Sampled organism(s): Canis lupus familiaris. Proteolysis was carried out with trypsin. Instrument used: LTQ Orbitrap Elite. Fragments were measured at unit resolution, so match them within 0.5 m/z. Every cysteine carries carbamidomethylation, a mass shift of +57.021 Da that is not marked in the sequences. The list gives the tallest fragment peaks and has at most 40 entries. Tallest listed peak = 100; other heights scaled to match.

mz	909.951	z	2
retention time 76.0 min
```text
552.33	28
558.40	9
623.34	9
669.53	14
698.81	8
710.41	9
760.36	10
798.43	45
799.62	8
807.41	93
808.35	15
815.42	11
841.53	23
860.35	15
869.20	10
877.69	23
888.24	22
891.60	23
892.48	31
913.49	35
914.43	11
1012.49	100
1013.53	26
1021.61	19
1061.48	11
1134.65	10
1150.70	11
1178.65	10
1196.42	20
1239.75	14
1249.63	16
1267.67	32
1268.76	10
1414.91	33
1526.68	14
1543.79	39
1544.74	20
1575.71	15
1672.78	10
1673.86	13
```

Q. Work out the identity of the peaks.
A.
623.34 y5
710.41 y6
807.41 y7
1021.61 y9
1150.70 y10
1249.63 y11
760.36 y14(2+)
1575.71 y15
669.53 b7
798.43 b8
913.49 b9
1012.49 b10
1267.67 b13
1414.91 b14
1543.79 b15
1672.78 b16
1178.65 b12-H2O
1526.68 b15-NH3
552.33 y4 or b6-H2O
799.62 b8 iso1
808.35 y7 iso1
914.43 b9 iso1
1013.53 b10 iso1
1268.76 b13 iso1
1544.74 b15 iso1
1673.86 b16 iso1

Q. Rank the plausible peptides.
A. SRGPATVEDVPSAFEEK
Posterior probability: 99%